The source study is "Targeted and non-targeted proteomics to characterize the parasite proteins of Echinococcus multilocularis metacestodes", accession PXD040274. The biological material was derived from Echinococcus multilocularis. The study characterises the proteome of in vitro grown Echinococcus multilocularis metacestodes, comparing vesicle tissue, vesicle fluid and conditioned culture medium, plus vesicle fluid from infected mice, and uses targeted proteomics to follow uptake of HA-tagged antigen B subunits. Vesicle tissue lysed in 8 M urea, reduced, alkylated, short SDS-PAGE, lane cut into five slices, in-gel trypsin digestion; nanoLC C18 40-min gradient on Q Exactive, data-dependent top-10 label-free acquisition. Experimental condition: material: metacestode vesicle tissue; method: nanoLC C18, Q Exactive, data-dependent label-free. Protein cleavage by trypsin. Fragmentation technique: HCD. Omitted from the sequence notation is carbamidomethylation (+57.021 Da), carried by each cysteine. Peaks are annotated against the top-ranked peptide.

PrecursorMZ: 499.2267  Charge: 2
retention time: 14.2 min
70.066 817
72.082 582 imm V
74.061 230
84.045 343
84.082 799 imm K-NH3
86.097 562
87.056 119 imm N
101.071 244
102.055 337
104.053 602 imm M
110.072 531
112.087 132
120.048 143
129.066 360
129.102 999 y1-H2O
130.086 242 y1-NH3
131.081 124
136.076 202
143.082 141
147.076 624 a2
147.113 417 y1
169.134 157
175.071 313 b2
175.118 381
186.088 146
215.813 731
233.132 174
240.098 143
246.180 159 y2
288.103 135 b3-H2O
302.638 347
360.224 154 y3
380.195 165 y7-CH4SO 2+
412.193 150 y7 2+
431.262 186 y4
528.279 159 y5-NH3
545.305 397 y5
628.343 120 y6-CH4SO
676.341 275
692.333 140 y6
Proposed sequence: SSMM(ox)NANVK (more likely than not) / SSM(ox)MNANVK (less likely)
Organism: Echinococcus multilocularis